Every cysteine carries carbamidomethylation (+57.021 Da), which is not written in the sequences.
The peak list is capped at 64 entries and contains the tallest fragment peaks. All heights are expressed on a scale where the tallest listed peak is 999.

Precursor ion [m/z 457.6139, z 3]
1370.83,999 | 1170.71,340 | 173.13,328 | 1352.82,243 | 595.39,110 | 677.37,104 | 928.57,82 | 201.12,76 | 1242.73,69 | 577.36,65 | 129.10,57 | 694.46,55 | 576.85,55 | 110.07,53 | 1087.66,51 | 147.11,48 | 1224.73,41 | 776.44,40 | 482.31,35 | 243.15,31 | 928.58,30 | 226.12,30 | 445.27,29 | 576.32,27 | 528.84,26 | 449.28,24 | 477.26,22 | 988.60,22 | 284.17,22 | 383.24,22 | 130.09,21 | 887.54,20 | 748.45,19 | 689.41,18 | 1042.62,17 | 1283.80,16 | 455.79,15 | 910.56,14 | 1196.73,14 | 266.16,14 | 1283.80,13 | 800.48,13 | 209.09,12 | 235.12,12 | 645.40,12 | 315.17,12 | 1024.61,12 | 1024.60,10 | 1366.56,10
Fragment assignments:
m/z 1370.83: precursor
m/z 1170.71: y(10)
m/z 173.13: a(2)
m/z 595.39: y(5)
m/z 677.37: b(6)
m/z 928.57: y(8)
m/z 201.12: b(2)
m/z 129.10: y(1)-H2O
m/z 694.46: y(6)
m/z 110.07: Imm-H
m/z 1087.66: b(10)
m/z 147.11: y(1)
m/z 1224.73: b(11)
m/z 776.44: b(7)
m/z 482.31: y(4)
m/z 445.27: b(8)++
m/z 528.84: y(9)++
m/z 477.26: internal NKPH
m/z 988.60: b(9)
m/z 284.17: y(2)
m/z 383.24: y(3)
m/z 130.09: y(1)-NH3
m/z 748.45: a(7)
m/z 1196.73: a(11)
m/z 1283.80: y(11)
m/z 235.12: internal PH
m/z 315.17: b(3)
Best match: SINKPHVLVVHK
Match probability: 0.99
Close rivals: none found
Elemental formula: C63H107N19O15 | Monoisotopic mass: 1369.8194 Da | Mass error: +0.3 ppm | Order taken from the database: P5-H6

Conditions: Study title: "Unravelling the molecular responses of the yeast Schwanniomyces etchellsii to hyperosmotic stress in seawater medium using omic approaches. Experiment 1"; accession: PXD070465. Sample conditions: organism: Schwanniomyces etchellsii; strain: CECT 11406; material: yeast cells. Protein cleavage by trypsin. Acquisition instrument: TripleTOF 6600+.